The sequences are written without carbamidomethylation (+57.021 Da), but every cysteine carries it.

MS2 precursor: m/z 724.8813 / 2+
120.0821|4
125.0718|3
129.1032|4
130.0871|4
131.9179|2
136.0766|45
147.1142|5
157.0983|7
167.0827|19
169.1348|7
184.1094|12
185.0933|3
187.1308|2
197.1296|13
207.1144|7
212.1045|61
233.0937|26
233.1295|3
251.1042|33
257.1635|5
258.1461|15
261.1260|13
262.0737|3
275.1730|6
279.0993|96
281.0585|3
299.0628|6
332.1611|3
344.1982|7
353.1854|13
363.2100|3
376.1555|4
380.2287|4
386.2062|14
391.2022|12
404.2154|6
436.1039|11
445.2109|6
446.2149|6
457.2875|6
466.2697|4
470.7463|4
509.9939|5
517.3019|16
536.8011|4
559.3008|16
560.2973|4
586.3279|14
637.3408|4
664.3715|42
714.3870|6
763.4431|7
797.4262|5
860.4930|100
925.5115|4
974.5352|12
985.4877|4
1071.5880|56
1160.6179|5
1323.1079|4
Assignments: 147.1142 y1, 275.1730 y2, 404.2154 y3, 517.3019 y4, 664.3715 y5, 763.4431 y6, 860.4930 y7, 974.5352 y8, 1071.5880 y9, 279.0993 b2, 129.1032 y1-H2O, 130.0871 y1-NH3, 257.1635 y2-H2O, 258.1461 y2-NH3, 386.2062 y3-H2O, 251.1042 a2, 169.1348 int VP-CO, 184.1094 int PN-CO, 197.1296 int VP, 212.1045 int PN, 344.1982 int PVF, 586.3279 int PVFLE, 714.3870 int PVFLEQ, 120.0821 imm. F, 136.0766 imm. Y
Best match: YDVPNPVFLEQK
Conf.: 0.99
Molecular formula: C68H101N15O20
Calculated mass: 1447.7347 Da
Protein match: Lanosterol 14-alpha demethylase (CYP51A1, Q16850)
Position in protein: 151-162
Measured neutral mass: 1447.748 Da
Residues whose order the peaks leave open: Y1-D2

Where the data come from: The biological source of the sample is Homo sapiens. Fragmentation | HCD.